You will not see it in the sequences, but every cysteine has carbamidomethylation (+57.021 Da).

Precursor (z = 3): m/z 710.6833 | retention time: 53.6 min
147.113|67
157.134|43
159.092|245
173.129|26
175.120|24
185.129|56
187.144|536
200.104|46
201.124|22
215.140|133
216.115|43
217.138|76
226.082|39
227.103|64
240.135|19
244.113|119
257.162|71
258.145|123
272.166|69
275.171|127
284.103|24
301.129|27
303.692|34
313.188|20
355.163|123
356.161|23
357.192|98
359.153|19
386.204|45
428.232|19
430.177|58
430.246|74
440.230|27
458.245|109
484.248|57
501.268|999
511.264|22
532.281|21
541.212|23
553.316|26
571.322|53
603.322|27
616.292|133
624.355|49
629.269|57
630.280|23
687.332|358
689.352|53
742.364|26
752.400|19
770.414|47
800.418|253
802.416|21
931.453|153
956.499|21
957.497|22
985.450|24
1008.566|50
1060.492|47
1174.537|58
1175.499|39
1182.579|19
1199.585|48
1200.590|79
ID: TIGWIAQWNEMIADPEQK (prob. 99%)
PTMs: none
Elemental formula: C96H144N24O29S
Calculated monoisotopic mass: 2129.0252 Da
Precursor error: +1.4 ppm
Bond coverage: 14 of 17
From protein: Citrate synthase (gltA, A0A118W0M6)
Location: 394-411
Residues the ladder does not order: T1-I2, A6-Q7, P15-E16
Fragment matches: 147.113: y1 | 275.171: y2 | 501.268: y4 | 616.292: y5 | 687.332: y6 | 800.418: y7 | 931.453: y8 | 1060.492: y9 | 1174.537: y10 | 215.140: b2 | 272.166: b3 | 458.245: b4 | 571.322: b5 | 770.414: b7 | 956.499: b8 | 1199.585: b10 | 257.162: y2-H2O | 258.145: y2-NH3 | 386.204: y3-H2O | 484.248: y4-NH3 | 440.230: b4-H2O | 553.316: b5-H2O | 624.355: b6-H2O | 752.400: b7-H2O | 1182.579: b10-NH3 | 187.144: a2 | 430.246: a4 | 157.134: int IA-CO | 185.129: int IA | 200.104: int AQ | 227.103: int PE | 301.129: int WN | 313.188: int IAQ | 355.163: int PEQ | 357.192: int IGW | 428.232: int GWIA | 159.092: W immonium | 957.497: b8 isotope

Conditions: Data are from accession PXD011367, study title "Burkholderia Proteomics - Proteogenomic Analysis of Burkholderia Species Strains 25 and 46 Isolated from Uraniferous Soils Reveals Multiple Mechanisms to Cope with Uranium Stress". Sample from Burkholderia sp. H5.7(2011). Sample conditions: strain: SRS-46; genome: SAMN08567954; material: cells; treatment: untreated (no uranium); dose: 0 µM uranium; time: 1 day; medium: 4 M medium with 0.04% yeast extract. Digestion of the proteins employed trypsin. Data acquired on Q Exactive.